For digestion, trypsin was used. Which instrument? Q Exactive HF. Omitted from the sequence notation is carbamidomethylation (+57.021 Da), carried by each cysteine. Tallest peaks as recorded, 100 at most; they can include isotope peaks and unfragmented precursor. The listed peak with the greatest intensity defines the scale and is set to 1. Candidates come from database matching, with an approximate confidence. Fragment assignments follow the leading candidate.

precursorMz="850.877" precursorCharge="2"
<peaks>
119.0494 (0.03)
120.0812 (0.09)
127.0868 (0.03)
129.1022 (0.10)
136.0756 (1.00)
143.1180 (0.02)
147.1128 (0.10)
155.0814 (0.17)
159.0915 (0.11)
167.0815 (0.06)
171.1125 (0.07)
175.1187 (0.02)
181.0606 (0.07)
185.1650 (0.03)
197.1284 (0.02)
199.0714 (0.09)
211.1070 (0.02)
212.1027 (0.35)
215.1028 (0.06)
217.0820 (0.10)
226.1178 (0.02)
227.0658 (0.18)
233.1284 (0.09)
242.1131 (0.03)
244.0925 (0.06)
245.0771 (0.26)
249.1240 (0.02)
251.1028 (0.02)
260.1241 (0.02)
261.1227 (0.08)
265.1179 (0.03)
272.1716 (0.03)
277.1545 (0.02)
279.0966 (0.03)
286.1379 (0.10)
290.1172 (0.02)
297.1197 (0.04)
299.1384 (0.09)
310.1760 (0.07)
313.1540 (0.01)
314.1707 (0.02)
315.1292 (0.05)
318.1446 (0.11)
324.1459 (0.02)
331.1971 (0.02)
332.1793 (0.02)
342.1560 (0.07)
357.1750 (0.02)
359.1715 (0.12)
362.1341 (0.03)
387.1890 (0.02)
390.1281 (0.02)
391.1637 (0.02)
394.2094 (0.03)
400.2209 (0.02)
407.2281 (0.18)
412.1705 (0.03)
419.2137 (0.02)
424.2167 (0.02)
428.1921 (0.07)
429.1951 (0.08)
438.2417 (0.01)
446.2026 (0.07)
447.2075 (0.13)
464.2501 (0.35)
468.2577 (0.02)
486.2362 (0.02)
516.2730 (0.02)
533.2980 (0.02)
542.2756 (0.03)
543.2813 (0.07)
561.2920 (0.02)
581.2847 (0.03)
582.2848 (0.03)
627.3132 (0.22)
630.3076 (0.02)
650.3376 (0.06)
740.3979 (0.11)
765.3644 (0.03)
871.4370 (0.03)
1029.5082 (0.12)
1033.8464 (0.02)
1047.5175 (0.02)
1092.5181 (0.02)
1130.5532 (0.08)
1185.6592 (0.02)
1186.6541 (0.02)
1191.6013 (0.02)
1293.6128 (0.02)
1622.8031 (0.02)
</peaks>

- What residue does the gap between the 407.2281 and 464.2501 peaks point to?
  The gap equals 57.0220 and corresponds to glycine (G), which has a residue mass of 57.0215.

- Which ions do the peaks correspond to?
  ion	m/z
y1	147.1128
y2	310.1760
y3	407.2281
y4	464.2501
y5	627.3132
y6	740.3979
y7	871.4370
y9	1029.5082
y10	1130.5532
y11	1293.6128
b2	245.0771
y1-H2O	129.1022
b2-H2O	227.0658
b3-H2O	390.1281
a2	217.0820
int(GP-CO)	127.0868
int(GP)	155.0814
int(PY-CO)	233.1284
int(TGT-H2O)	242.1131
int(DY-CO)	251.1028
int(TGT)	260.1241
int(PY)	261.1227
int(YT)	265.1179
int(IY)	277.1545
int(DY)	279.0966
int(GTM)	290.1172
int(YGP)	318.1446
int(TGTM)	391.1637
Imm-Y	136.0756

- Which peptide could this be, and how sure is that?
  EDYYTGTMIYGPYK (confidence 0.99)

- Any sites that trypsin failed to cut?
  None present.

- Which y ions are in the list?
  y1, y2, y3, y4, y5, y6, y7, y9, y10 and y11.